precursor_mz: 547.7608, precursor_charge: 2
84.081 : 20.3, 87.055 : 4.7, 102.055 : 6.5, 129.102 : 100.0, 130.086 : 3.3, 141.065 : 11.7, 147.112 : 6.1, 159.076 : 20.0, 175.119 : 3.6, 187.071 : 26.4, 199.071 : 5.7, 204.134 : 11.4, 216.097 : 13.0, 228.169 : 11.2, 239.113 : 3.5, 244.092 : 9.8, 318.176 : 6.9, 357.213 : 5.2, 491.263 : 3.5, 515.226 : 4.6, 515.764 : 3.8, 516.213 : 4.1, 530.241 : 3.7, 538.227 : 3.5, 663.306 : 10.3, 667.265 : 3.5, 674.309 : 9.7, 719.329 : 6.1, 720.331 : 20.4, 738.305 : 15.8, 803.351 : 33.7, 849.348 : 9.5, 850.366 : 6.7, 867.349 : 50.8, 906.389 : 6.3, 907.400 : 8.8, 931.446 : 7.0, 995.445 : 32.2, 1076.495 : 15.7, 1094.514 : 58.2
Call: VKEAEM(+15.99)ESR (very high, 99%)
Chemical formula: C43H75N13O18S
Precursor error: -0.3 ppm
Intensity explained: 47%
Backbone bonds with an ion: 6 of 8
Protein match: Beta-glucosidase (SAMN05444388_104193, A0A1M5MJ24)
Residues whose order the peaks leave open: M6-S8
Identified fragments:
84.081 : 20.3 "imm. K-NH3", 87.055 : 4.7 "none", 102.055 : 6.5 "imm. E", 129.102 : 100.0 "none", 130.086 : 3.3 "none", 141.065 : 11.7 "none", 147.112 : 6.1 "none", 159.076 : 20.0 "none", 175.119 : 3.6 "y(1)", 187.071 : 26.4 "none", 199.071 : 5.7 "none", 204.134 : 11.4 "none", 216.097 : 13.0 "none", 228.169 : 11.2 "b(2)", 239.113 : 3.5 "none", 244.092 : 9.8 "none", 318.176 : 6.9 "none", 357.213 : 5.2 "b(3)", 491.263 : 3.5 "none", 515.226 : 4.6 "none", 515.764 : 3.8 "precursor-CH4SO++", 516.213 : 4.1 "none", 530.241 : 3.7 "none", 538.227 : 3.5 "y(4)", 663.306 : 10.3 "none", 667.265 : 3.5 "y(5)", 674.309 : 9.7 "y(6)-CH4SO", 719.329 : 6.1 "none", 720.331 : 20.4 "none", 738.305 : 15.8 "y(6)", 803.351 : 33.7 "y(7)-CH4SO", 849.348 : 9.5 "y(7)-H2O", 850.366 : 6.7 "none", 867.349 : 50.8 "y(7)", 906.389 : 6.3 "none", 907.400 : 8.8 "none", 931.446 : 7.0 "y(8)-CH4SO", 995.445 : 32.2 "y(8)", 1076.495 : 15.7 "none", 1094.514 : 58.2 "precursor"

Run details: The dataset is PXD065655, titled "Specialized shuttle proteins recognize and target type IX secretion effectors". Sample: Flavobacterium johnsoniae. The sample: strain: CJ1827 (streptomycin-resistant derivative of ATCC 17061); material: cell lysate; medium: Casitone Yeast Extract (CYE); extract: anti-GFP co-immunoprecipitation after DSSO cross-linking. The enzyme used for digestion was trypsin. Note that the instrument was Q Exactive Plus. Charge deconvolution was applied to those fragments whose charge was readable.